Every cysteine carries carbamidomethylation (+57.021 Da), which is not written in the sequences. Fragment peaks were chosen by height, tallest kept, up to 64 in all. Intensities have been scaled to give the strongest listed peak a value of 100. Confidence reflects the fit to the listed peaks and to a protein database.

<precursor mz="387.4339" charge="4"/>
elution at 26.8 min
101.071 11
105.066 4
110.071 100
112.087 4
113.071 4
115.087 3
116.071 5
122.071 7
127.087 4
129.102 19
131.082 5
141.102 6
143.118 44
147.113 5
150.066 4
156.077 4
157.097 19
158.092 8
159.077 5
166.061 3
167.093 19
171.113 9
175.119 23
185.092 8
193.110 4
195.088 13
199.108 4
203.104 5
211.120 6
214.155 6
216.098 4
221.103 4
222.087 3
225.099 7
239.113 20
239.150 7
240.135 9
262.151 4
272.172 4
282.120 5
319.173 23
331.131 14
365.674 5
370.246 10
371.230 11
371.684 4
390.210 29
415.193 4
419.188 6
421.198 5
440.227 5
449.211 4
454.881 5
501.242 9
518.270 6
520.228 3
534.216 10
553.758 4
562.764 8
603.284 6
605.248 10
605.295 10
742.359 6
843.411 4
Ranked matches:
* SPTHSGHTHSQAGSR 0.99
Modified residues: none; Formula: C61H95N25O23; Protein match: Filaggrin-2 (FLG2, Q5D862); Protein positions: 2193-2207; Species: Homo sapiens; Order not fixed by the main ion series: S5-H7
Peak labels: 101.071 = imm(Q), 110.071 = imm(H), 112.087 = imm(R-17), 157.097 = a2, 158.092 = y1-17, 167.093 = internal GH-28, 171.113 = internal PT-28, 175.119 = y1, 185.092 = b2, 195.088 = internal GH, 199.108 = internal PT, 211.120 = internal TH-28, 216.098 = internal SQ, 221.103 = internal TH-18, 225.099 = internal HS, 239.113 = internal TH, 262.151 = y2, 282.120 = internal HSG, 319.173 = y3, 365.674 = y14^4, 371.684 = y7^2, 390.210 = y4, 421.198 = y12^3, 454.881 = y13^3, 501.242 = y5-17, 518.270 = y5, 553.758 = y11-18^2, 562.764 = y11^2, 605.295 = y6, 742.359 = y7, 843.411 = y8

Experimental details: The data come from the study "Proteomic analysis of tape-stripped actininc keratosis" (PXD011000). In terms of species, the sample is from Homo sapiens. The sample: material: skin stratum corneum (tape strip); clinical group: actinic keratosis lesion. The peptides result from digestion with trypsin. MS2 spectra: HCD, acquired on Q Exactive.